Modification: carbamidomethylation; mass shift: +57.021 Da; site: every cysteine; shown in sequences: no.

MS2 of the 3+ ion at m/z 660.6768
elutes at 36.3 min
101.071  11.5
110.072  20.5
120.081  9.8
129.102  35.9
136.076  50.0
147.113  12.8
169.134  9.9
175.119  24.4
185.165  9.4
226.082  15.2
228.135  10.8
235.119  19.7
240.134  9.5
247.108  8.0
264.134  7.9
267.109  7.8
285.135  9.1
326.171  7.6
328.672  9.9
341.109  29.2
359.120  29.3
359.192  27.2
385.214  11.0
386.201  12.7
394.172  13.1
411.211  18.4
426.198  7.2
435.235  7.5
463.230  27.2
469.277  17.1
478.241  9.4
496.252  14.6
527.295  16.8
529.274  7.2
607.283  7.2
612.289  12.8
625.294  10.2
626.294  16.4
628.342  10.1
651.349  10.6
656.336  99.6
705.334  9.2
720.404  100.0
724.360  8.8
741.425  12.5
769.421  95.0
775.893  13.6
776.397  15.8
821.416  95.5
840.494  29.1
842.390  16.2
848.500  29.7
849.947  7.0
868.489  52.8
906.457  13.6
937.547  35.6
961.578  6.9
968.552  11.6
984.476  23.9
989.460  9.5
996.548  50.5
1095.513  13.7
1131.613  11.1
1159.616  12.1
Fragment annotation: 147.113 is y(1) | 359.192 is y(3) | 496.252 is y(4) | 625.294 is y(5) | 724.360 is y(6) | 821.416 is y(7) | 411.211 is y(7)(2+) | 984.476 is y(8) | 527.295 is b(4) | 656.336 is b(5) | 328.672 is b(5)(2+) | 769.421 is b(6) | 385.214 is b(6)(2+) | 868.489 is b(7) | 996.548 is b(8) | 1159.616 is b(9) | 129.102 is y(1)-18 | 478.241 is y(4)-18 | 607.283 is y(5)-18 | 1095.513 is y(9)-17 | 628.342 is a(5) | 741.425 is a(6) | 840.494 is a(7) | 968.552 is a(8) | 1131.613 is a(9) | 228.135 is int. VQ | 235.119 is int. HP | 267.109 is int. EH | 326.171 is int. PVE | 463.230 is int. PVEH | 101.071 is Imm-Q | 110.072 is Imm-H | 136.076 is Imm-Y
Suggested sequence: RELQELVQYPVEHPDK
Probability: 0.99
PTMs: none
Calculated mass: 1979.0112 Da
Error: -1.3 ppm
Share of listed intensity explained: 62%
Bonds covered: 11 of 15
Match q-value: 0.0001
Precursor neutral mass: 1979.009 Da

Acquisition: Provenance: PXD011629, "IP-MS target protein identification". Proteins were proteolysed with trypsin. Tandem mass spectra were obtained by HCD.